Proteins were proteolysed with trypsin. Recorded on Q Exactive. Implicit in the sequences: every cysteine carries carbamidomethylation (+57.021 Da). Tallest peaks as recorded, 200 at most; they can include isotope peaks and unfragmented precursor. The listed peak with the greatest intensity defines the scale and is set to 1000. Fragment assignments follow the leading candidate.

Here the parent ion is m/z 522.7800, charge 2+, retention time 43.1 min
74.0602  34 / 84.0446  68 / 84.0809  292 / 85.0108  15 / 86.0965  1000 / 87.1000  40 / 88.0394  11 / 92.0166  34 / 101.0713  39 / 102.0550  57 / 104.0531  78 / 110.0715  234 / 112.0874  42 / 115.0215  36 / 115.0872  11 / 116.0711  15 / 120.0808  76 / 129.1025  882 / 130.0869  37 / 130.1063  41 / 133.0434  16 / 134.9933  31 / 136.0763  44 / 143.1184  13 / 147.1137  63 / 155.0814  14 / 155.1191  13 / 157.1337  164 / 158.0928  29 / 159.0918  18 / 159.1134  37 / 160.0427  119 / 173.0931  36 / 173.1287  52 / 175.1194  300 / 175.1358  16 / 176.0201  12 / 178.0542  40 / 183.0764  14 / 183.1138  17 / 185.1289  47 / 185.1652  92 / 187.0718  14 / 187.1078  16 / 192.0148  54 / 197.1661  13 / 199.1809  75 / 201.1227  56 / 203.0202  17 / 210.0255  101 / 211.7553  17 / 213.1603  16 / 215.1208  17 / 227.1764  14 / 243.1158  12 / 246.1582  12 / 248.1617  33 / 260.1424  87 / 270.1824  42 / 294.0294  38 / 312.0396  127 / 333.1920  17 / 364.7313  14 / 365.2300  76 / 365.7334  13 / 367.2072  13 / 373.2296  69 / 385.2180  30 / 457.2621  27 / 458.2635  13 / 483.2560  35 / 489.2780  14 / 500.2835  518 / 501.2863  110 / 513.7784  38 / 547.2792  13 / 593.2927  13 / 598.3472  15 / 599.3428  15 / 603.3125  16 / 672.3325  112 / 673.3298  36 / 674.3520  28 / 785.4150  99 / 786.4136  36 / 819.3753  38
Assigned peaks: 175.12 -> y_1, 500.28 -> y_4, 672.33 -> y_6, 785.42 -> y_7, 457.26 -> y_8^2, 260.14 -> b_2, 373.23 -> b_3, 158.09 -> y_1-17, 385.22 -> y_3-18, 483.26 -> y_4-17, 243.12 -> b_2-17, 513.78 -> precursor-18^2, 84.08 -> imm(K-17), 86.10 -> imm(L/I), 88.04 -> imm(D), 104.05 -> imm(M), 112.09 -> imm(R-17), 87.10 -> imm(L/I)+i, 501.29 -> y_4+i, 673.33 -> y_6+i, 786.41 -> y_7+i
Top candidate: MKIGDPLDR (high)
Modifications: none | Formula: C44H77N13O14S | Theoretical neutral mass: 1043.5434 Da | Share of listed intensity explained: 47% | Bond coverage: 5 of 8 | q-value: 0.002 | Precursor neutral mass: 1043.545 Da | Order not fixed by the main ion series: G4-D5, P6-D8